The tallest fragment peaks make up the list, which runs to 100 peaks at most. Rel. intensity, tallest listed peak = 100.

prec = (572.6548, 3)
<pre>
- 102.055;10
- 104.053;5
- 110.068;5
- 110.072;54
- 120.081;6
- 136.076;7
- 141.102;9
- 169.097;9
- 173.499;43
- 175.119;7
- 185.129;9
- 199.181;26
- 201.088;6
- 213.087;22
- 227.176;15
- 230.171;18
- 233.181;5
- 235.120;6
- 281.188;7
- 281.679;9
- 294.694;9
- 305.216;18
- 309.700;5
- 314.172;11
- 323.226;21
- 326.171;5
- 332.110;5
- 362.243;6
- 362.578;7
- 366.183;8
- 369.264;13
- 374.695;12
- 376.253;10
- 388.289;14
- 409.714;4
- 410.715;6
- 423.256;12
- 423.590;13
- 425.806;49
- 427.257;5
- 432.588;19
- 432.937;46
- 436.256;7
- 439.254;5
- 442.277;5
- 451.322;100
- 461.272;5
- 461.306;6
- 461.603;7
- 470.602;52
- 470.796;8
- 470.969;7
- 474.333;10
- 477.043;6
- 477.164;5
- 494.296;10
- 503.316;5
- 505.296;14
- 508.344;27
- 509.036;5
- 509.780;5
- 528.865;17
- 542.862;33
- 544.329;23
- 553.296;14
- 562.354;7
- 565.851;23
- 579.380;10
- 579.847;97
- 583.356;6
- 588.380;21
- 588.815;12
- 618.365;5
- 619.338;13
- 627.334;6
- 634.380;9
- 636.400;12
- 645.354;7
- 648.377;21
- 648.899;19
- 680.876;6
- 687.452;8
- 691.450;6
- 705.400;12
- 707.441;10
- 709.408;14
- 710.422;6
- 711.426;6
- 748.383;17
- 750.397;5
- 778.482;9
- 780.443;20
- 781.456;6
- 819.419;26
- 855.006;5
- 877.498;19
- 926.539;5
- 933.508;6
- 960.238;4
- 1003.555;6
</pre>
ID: ILEALASSEDVHK(tmtpro)
Reliability: 0.99
Modified residues: a TMTpro tag on K13
Molecular formula: C69[13C]7H127N17[15N]2O25
Calculated mass: 1714.9426 Da
Matched intensity: 22%
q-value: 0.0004
Fragment annotation: 102.055 -> immonium E, 110.072 -> immonium H, 199.181 -> a_2, 227.176 -> b_2, 294.694 -> y_2++, 305.216 -> whole tag, 427.257 -> b_4, 451.322 -> y_1, 509.780 -> y_6++, 553.296 -> y_7++, 588.380 -> y_2, 588.815 -> y_8++, 645.354 -> y_9++, 680.876 -> y_10++, 687.452 -> y_3

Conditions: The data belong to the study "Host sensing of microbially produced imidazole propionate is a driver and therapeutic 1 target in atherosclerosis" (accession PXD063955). This sample is of Mus musculus origin. Proteins were subjected to digestion with trypsin. Instrument = Orbitrap Fusion; fragmentation = HCD.